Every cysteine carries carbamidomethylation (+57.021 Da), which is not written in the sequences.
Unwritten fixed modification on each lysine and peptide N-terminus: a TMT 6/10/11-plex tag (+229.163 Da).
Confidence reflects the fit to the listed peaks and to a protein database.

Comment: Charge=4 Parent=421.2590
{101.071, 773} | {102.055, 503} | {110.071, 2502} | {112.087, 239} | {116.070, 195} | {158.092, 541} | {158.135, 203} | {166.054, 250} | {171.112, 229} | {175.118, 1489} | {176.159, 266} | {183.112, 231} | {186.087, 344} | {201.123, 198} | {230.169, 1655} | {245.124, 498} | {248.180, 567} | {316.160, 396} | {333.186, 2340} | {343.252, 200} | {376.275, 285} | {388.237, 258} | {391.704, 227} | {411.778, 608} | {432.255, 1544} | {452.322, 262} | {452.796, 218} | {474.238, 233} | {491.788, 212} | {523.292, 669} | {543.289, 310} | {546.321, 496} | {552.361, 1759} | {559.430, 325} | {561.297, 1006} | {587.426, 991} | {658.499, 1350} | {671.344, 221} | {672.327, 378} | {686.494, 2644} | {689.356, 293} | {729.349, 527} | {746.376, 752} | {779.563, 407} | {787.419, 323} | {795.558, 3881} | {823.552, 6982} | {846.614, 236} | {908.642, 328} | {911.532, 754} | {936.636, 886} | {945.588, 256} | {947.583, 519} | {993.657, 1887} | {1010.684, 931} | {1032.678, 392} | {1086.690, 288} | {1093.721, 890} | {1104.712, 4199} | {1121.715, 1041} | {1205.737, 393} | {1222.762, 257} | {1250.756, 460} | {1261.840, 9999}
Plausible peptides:
1. KVHLGQEVASR (prob. 99%)
Theoretical neutral mass: 1681.0041 Da
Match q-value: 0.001
Measured neutral mass: 1681.007 Da
Residues whose order the peaks leave open: A9-S10
Matched peaks: y1 +R = 175.12 | y3 +AS = 333.19 | y4 +V = 432.26 | y5 +E = 561.30 | y6 +Q = 689.36 | y7 +G = 746.38 | b1 +K = 587.43 | b2 +V = 686.49 | b3 +H = 823.55 | b4 +L = 936.64 | b5 +G = 993.66 | b6 +Q = 1121.72 | b7 +E = 1250.76 | y1-NH3 = 158.09 | y2-NH3 = 245.12 | y3-NH3 = 316.16 | y5-H2O = 543.29 | y6-H2O = 671.34 | y6-NH3 = 672.33 | y7-NH3 = 729.35 | b6-H2O(2+) = 552.36 | a1 = 559.43 | a2 = 658.50 | a3 = 795.56 | a4 = 908.64 | a6 = 1093.72 | a7 = 1222.76 | int(LG) = 171.11 | int(GQ) = 186.09 | imm(Q) = 101.07 | imm(E) = 102.06 | imm(H) = 110.07 | imm(R-NH3) = 112.09 | tag ion = 230.17

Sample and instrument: Taxonomy: Nematostella vectensis. Conditions of this sample: material: decellularized mesoglea (extracellular matrix). Peptides were generated by digestion with trypsin. The mass spectrometer used for acquisition was Q Exactive.